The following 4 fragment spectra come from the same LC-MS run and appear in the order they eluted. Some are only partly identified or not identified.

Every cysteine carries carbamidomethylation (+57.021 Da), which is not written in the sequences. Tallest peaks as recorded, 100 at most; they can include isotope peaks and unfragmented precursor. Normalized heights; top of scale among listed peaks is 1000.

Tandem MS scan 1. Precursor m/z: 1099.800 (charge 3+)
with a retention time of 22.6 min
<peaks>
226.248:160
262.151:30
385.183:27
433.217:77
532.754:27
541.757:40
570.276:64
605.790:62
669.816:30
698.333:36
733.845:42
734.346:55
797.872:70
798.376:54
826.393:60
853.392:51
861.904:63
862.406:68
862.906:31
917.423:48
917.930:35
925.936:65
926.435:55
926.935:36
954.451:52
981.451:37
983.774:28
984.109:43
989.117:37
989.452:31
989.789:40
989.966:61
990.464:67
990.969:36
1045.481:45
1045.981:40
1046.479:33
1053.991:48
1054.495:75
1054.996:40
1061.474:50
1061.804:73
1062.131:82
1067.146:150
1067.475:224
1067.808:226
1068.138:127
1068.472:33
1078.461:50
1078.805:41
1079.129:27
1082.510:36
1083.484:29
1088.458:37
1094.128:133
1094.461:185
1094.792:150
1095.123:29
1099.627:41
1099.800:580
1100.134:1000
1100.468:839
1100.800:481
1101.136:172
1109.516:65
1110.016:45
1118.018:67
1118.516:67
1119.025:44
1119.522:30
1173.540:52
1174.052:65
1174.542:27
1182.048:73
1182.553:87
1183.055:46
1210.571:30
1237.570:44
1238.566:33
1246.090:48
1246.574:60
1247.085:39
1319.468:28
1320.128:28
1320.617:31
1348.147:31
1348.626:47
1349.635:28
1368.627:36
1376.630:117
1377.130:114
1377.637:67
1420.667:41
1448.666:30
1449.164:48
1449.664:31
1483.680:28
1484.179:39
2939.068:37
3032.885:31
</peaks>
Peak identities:
262.15: y2 +SR
433.22: y4 +GN
570.28: y5 +H
698.33: y6 +Q
826.39: y7 +Q
954.45: y8 +Q
1082.51: y9 +Q
541.76: y9^2
1210.57: y10 +Q
605.79: y10^2
669.82: y11^2 +Q
733.85: y12^2 +Q
797.87: y13^2 +Q
861.90: y14^2 +Q
925.94: y15^2 +Q
989.97: y16^2 +Q
1053.99: y17^2 +Q
1118.02: y18^2 +Q
1182.05: y19^2 +Q
1246.09: y20^2 +Q
1376.63: y23^2 +GGF
1448.67: y25^2 +GS
1319.47: b12
532.75: y9-18^2
853.39: y14-17^2
917.42: y15-17^2
981.45: y16-17^2
1045.48: y17-17^2
1109.52: y18-17^2
1173.54: y19-17^2
1237.57: y20-17^2
1067.15: p-98^3
1078.46: p-64^3
1094.13: p-17^3
1099.80: p^3
385.18: internal QQQ
734.35: y12^2+i
798.38: y13^2+i
862.41: y14^2+i
862.91: y14^2+2i
917.93: y15-17^2+i
926.44: y15^2+i
926.94: y15^2+2i
990.46: y16^2+i
990.97: y16^2+2i
1045.98: y17-17^2+i
1046.48: y17-17^2+2i
1054.50: y17^2+i
1055.00: y17^2+2i
1067.48: p-98^3+i
1067.81: p-98^3+2i
1068.14: p-98^3+3i
1078.81: p-64^3+i
1094.46: p-17^3+i
1094.79: p-17^3+2i
1095.12: p-17^3+3i
1100.13: p^3+i
1100.47: p^3+2i
1100.80: p^3+3i
1110.02: y18-17^2+i
1118.52: y18^2+i
1119.03: y18^2+2i
1119.52: y18^2+3i
1174.05: y19-17^2+i
1182.55: y19^2+i
1183.06: y19^2+2i
1377.13: y23^2+i
1377.64: y23^2+2i
1449.16: y25^2+i
1449.66: y25^2+2i
Proposed sequence: SM(+15.99)S(+79.97)GSGGFQQQQQQQQQQQQQQQHGNSR
Assignment confidence: medium
Lower-ranked matches: S(+79.97)M(+15.99)SGSGGFQQQQQQQQQQQQQQQHGNSR (very low)
Neutral mass: 3296.378 Da

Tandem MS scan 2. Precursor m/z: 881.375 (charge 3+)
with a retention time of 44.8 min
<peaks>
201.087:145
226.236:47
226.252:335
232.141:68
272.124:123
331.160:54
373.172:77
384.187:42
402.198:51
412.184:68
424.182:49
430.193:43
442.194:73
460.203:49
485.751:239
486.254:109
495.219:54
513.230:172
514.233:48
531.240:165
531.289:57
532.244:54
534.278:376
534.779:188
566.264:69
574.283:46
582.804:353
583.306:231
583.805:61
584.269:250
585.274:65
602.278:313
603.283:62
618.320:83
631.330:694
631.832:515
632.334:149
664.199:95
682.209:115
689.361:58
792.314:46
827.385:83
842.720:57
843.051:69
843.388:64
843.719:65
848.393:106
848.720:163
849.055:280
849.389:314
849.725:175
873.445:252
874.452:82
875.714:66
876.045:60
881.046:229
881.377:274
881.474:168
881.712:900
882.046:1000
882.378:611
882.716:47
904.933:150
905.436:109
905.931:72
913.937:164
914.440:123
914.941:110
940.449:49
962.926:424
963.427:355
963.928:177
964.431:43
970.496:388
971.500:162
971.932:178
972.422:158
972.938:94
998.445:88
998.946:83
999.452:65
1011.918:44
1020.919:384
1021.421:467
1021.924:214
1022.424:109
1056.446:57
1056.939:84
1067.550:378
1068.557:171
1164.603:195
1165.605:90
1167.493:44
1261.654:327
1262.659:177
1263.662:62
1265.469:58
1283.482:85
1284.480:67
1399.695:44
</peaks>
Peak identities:
531.29: y5
618.32: y6 +S
689.36: y7 +A
873.45: y9 +PS
970.50: y10 +P
485.75: y10^2
1067.55: y11 +P
534.28: y11^2
1164.60: y12 +P
582.80: y12^2
1261.65: y13 +P
631.33: y13^2
1020.92: y20^2
1056.45: y21^2 +A
201.09: b2 +AE
272.12: b3 +A
373.17: b4 +T
460.20: b5 +S
531.24: b6 +A
602.28: b7 +A
971.93: y20-98^2
1011.92: y20-18^2
442.19: b5-18
513.23: b6-18
584.27: b7-18
1283.48: b14-98
574.28: a7
881.38: p^3
331.16: internal ATSA
486.25: y10^2+i
514.23: b6-18+i
532.24: b6+i
534.78: y11^2+i
583.31: y12^2+i
583.81: y12^2+2i
585.27: b7-18+i
603.28: b7+i
631.83: y13^2+i
632.33: y13^2+2i
874.45: y9+i
971.50: y10+i
1021.42: y20^2+i
1021.92: y20^2+2i
1022.42: y20^2+3i
1056.94: y21^2+i
1068.56: y11+i
1165.61: y12+i
1262.66: y13+i
1263.66: y13+2i
1284.48: b14-98+i
Proposed sequence: AEATSAAPSSS(+79.97)S(+79.97)SSPPPPPSASGPTTR
Assignment confidence: very low
Lower-ranked matches: AEATSAAPSSSS(+79.97)SS(+79.97)PPPPPSASGPTTR (very low); AEATSAAPSSS(+79.97)SSS(+79.97)PPPPPSASGPTTR (very low); AEATSAAPSSSS(+79.97)S(+79.97)SPPPPPSASGPTTR (very low)
Neutral mass: 2641.103 Da

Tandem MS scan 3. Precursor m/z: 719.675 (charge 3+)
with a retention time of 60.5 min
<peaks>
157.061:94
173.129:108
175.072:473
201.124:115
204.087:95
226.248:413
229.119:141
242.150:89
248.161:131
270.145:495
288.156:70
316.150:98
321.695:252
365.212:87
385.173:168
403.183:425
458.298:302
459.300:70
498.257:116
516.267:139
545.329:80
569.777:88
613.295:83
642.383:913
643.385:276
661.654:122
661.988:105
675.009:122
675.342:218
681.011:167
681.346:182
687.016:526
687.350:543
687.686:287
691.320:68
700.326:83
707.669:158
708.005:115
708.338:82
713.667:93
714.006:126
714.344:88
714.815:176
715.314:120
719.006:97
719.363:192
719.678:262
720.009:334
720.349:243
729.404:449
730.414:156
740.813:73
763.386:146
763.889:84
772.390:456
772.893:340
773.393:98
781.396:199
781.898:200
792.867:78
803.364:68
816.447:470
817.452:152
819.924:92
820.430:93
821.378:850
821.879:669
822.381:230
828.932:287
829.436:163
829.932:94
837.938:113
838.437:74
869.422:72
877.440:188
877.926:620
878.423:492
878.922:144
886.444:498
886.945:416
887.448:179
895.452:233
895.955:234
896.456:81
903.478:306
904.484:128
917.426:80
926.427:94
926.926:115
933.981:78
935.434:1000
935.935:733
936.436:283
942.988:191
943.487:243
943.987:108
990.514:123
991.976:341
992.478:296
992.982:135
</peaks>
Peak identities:
248.16: y2 +TK
458.30: y4 +PL
545.33: y5 +S
642.38: y6 +P
321.70: y6^2
365.21: y7^2 +S
816.45: y8 +S
903.48: y9 +S
990.51: y10 +S
792.87: y15^2
821.38: y16^2 +G
877.93: y17^2 +L
935.43: y18^2 +D
991.98: y19^2 +L
661.65: y19^3
175.07: b2 +SS
288.16: b3 +L
403.18: b4 +D
516.27: b5 +L
886.44: y9-17
772.39: y16-98^2
828.93: y17-98^2
926.43: y18-18^2
942.99: y19-98^2
157.06: b2-18
270.15: b3-18
385.17: b4-18
498.26: b5-18
687.02: p-98^3
713.67: p-18^3
719.68: p^3
173.13: internal SL-28
201.12: internal SL
229.12: internal LD
316.15: internal SLD
459.30: y4+i
643.39: y6+i
661.99: y19^3+i
687.35: p-98^3+i
687.69: p-98^3+2i
714.01: p-18^3+i
714.34: p-18^3+2i
720.01: p^3+i
720.35: p^3+2i
772.89: y16-98^2+i
773.39: y16-98^2+2i
817.45: y8+i
821.88: y16^2+i
822.38: y16^2+2i
829.44: y17-98^2+i
829.93: y17-98^2+2i
878.42: y17^2+i
878.92: y17^2+2i
887.45: y9-17+i
904.48: y9+i
926.93: y18-18^2+i
935.94: y18^2+i
936.44: y18^2+2i
943.49: y19-98^2+i
943.99: y19-98^2+2i
992.48: y19^2+i
992.98: y19^2+2i
Proposed sequence: SSLDLGRPS(+79.97)SSSSSSPSPLTK
Assignment confidence: low
Lower-ranked matches: SSLDLGRPSS(+79.97)SSSSSPSPLTK (very low); SSLDLGRPSSS(+79.97)SSSSPSPLTK (very low)
Neutral mass: 2156.003 Da

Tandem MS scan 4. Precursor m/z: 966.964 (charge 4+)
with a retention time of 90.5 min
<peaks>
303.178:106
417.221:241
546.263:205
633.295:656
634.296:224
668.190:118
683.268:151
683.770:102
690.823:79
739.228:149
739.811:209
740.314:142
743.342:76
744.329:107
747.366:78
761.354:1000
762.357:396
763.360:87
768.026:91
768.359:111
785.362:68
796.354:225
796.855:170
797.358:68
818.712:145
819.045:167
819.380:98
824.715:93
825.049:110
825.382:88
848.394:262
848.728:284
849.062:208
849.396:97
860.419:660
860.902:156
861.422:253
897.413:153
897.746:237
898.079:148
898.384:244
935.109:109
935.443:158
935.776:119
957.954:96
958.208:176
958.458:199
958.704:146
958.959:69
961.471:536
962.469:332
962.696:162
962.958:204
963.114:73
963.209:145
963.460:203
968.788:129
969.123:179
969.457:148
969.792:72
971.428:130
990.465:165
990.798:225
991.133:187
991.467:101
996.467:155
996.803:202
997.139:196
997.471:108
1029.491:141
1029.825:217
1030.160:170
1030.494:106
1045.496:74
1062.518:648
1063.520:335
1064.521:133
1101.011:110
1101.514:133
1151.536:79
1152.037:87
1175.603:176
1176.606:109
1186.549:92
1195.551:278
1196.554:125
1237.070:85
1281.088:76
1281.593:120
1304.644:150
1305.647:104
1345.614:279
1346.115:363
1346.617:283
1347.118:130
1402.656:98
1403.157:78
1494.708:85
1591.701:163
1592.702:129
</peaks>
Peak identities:
303.18: y2 +QR
417.22: y3 +N
546.26: y4 +E
633.30: y5 +S
761.35: y6 +Q
860.42: y7 +V
961.47: y8 +T
1062.52: y9 +T
1175.60: y10 +L
1304.64: y11 +E
683.27: b12^2
739.81: b13^2 +L
1591.70: b14 +I
796.35: b14^2
1101.01: b20^2
1151.54: b21^2 +T
768.03: b21^3
1281.09: b24^2 +STA
1345.61: b25^2 +E
897.41: b25^3
935.11: b26^3 +L
968.79: b27^3 +T
743.34: y6-18
744.33: y6-17
1045.50: y9-17
690.82: b13-98^2
747.37: b14-98^2
962.70: p-17^4
634.30: y5+i
683.77: b12^2+i
740.31: b13^2+i
762.36: y6+i
763.36: y6+2i
768.36: b21^3+i
796.86: b14^2+i
797.36: b14^2+2i
861.42: y7+i
897.75: b25^3+i
898.08: b25^3+2i
935.44: b26^3+i
935.78: b26^3+2i
962.47: y8+i
969.12: b27^3+i
969.46: b27^3+2i
969.79: b27^3+3i
1063.52: y9+i
1064.52: y9+2i
1101.51: b20^2+i
1152.04: b21^2+i
1176.61: y10+i
1281.59: b24^2+i
1305.65: y11+i
1346.12: b25^2+i
1346.62: b25^2+2i
1347.12: b25^2+3i
1592.70: b14+i
Proposed sequence: DPSRAS(+79.97)LGNEEELIKPPESATSTAELTTVQSENQR
Assignment confidence: low
Lower-ranked matches: DPS(+79.97)RASLGNEEELIKPPESATSTAELTTVQSENQR (very low)
Neutral mass: 3863.827 Da

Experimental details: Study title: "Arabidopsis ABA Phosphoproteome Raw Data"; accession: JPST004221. The sample analysed here came from Arabidopsis thaliana. The sample: strain: Col-0; genotype: wild type; material: shoot; treatment: abscisic acid (ABA); dose: 50 µM; time: 90 min; extract: phosphopeptide enrichment (HAMMOC). Enzyme: trypsin. For these measurements the instrument was Q Exactive and fragmentation was done by HCD.